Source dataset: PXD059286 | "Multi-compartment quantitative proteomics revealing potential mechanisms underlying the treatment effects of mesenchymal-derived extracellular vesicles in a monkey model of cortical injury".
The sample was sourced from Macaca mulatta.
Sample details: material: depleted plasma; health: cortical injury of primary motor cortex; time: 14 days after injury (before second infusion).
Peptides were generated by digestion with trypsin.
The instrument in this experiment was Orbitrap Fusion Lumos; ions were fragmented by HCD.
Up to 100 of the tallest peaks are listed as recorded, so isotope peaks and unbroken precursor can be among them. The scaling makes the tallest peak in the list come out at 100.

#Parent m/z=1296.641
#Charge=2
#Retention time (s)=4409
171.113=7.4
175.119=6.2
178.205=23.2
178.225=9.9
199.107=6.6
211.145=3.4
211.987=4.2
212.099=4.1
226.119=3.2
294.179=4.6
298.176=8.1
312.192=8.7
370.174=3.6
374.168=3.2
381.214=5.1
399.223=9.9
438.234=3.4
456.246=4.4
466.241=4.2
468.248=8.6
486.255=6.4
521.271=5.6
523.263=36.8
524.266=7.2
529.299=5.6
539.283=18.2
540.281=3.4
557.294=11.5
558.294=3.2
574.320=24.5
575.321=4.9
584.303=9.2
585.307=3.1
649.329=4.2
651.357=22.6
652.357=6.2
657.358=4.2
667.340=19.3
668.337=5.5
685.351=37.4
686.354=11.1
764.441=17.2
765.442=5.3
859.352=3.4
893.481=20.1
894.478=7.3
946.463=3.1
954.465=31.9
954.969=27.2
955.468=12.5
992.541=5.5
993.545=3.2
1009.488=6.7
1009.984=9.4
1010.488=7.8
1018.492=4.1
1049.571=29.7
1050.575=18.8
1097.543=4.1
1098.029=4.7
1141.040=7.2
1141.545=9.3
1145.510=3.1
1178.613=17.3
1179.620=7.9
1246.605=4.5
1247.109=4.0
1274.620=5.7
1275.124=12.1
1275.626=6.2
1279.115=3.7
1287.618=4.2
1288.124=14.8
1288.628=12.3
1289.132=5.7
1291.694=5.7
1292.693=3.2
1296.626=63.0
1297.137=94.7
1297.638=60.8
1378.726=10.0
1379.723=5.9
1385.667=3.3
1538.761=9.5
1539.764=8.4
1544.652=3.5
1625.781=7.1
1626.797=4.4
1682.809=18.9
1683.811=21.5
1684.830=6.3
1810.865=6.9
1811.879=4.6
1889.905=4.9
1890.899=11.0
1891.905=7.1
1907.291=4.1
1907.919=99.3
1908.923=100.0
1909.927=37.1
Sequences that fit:
  TPLSSAQPQGSC(+57.02)SLEGVEIKGGSFR	0.99
Specificity: one end was not made by the enzyme
Residues the ladder does not order: T1-P2, G22-F24
Peak labels:
171.113	a2
175.119	y1
199.107	b2
211.145	internal PL
226.119	internal QP
294.179	b3-H2O
298.176	internal PLS
312.192	b3
370.174	internal PQGS
374.168	internal SSAQ
381.214	b4-H2O
399.223	b4
456.246	internal PLSSA
466.241	y4
468.248	b5-H2O
486.255	b5
523.263	y5
524.266	y5 isotope
529.299	a6
539.283	b6-H2O
540.281	b6-H2O isotope
557.294	b6
558.294	b6 isotope
584.303	internal PLSSAQ
585.307	internal PLSSAQ isotope
651.357	y6
652.357	y6 isotope
657.358	a7
667.340	b7-H2O
668.337	b7-H2O isotope
685.351	b7
686.354	b7 isotope
764.441	y7
765.442	y7 isotope
893.481	y8
894.478	y8 isotope
954.465	y18++
954.969	y18++ isotope
955.468	y18++ 2nd isotope
992.541	y9
993.545	y9 isotope
1009.488	y19-H2O++
1009.984	y19-NH3++
1010.488	y19-NH3++ isotope
1018.492	y19++
1049.571	y10
1050.575	y10 isotope
1097.543	y21++
1141.040	y22++
1141.545	y22++ isotope
1178.613	y11
1179.620	y11 isotope
1287.618	p-H2O++
1288.124	p-NH3++
1288.628	p-NH3++ isotope
1289.132	p-NH3++ 2nd isotope
1291.694	y12
1292.693	y12 isotope
1378.726	y13
1379.723	y13 isotope
1538.761	y14
1539.764	y14 isotope
1625.781	y15
1626.797	y15 isotope
1682.809	y16
1683.811	y16 isotope
1810.865	y17
1811.879	y17 isotope
1889.905	y18-H2O
1890.899	y18-NH3
1891.905	y18-NH3 isotope
1907.919	y18
1908.923	y18 isotope
1909.927	y18 2nd isotope